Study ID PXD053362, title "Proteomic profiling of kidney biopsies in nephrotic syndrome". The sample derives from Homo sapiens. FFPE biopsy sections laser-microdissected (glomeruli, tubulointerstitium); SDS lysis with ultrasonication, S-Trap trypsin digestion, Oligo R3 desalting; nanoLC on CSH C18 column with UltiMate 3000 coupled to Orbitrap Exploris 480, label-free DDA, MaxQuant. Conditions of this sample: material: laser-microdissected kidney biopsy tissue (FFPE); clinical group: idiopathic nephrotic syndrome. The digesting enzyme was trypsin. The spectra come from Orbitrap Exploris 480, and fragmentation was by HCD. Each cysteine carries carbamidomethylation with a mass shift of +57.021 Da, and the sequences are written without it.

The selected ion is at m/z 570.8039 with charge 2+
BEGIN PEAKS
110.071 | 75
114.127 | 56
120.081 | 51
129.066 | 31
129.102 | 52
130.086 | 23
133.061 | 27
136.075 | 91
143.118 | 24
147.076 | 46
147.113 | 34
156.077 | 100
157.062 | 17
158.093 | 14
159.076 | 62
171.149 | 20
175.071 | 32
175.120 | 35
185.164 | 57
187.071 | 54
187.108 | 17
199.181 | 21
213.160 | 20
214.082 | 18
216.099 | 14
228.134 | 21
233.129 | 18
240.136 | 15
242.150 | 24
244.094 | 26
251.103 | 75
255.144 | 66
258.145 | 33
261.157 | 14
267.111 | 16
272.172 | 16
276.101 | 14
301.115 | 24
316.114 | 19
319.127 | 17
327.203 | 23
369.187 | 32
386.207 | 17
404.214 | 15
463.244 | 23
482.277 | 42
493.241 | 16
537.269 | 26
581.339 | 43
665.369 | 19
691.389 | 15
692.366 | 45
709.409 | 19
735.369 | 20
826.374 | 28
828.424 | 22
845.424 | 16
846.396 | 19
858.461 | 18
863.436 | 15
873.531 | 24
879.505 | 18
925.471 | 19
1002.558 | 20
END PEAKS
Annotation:
156.077 → y1
255.144 → y2
369.187 → y3
482.277 → y4
581.339 → y5
709.409 → y6
879.505 → y8
175.071 → b2
319.127 → b4
692.366 → y6-17
157.062 → b2-18
244.094 → b3-18
301.115 → b4-18
147.076 → a2
240.136 → internal SGL-18
258.145 → internal SGL
327.203 → internal VLN
386.207 → internal SGLQ
110.071 → imm(H)
Ranking: {"SSSGLQVLNVH": "99%"}
Modified residues: none; Elemental formula: C48H81N15O17; Calculated mass: 1139.5935 Da; Precursor mass error: -0.2 ppm; Neutral mass: 1139.593 Da